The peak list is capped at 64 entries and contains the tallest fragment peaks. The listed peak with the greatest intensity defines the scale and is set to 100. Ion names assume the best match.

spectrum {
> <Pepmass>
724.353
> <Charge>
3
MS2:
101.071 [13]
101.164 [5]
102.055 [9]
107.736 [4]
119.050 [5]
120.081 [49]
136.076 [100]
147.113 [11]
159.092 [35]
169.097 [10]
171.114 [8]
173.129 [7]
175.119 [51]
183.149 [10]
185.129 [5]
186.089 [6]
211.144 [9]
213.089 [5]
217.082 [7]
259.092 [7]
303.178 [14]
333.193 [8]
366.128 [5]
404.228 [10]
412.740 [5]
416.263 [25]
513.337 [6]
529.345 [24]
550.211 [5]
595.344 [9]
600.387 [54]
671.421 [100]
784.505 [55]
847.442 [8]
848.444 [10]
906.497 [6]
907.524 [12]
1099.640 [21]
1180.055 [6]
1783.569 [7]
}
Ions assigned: y1 = 175.119; y2 = 303.178; y3 = 416.263; y4 = 529.345; y5 = 600.387; y6 = 671.421; y7 = 784.505; internal IA = 185.129; internal EE = 259.092; internal YQEE = 550.211; imm(Q) = 101.071; imm(E) = 102.055; imm(F) = 120.081; imm(Y) = 136.076
Proposed sequence: FVDNC(cam)TTYQEEIAALLQR (90%)
Formula: C94H147N25O32S; Monoisotopic mass: 2170.0365 Da; Intensity explained: 68%; Backbone bonds with an ion: 7 of 17; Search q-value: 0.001; Source protein: Endosomal trafficking protein RME-8, putative (Tb06.2N9.230, Q584Z0); Residues: 1929-1946; Observed mass: 2170.037 Da; Residues whose order the peaks leave open: F1-E11

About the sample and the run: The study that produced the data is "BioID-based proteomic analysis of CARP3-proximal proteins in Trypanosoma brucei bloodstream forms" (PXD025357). Sample organism: Trypanosoma brucei. Experimental condition: material: cells; time: bloodstream form. Enzyme: trypsin. Mass spectrometer: Q Exactive. Peaks come from MaxQuant's processed lists, in which most multiply charged fragments are given as 1+.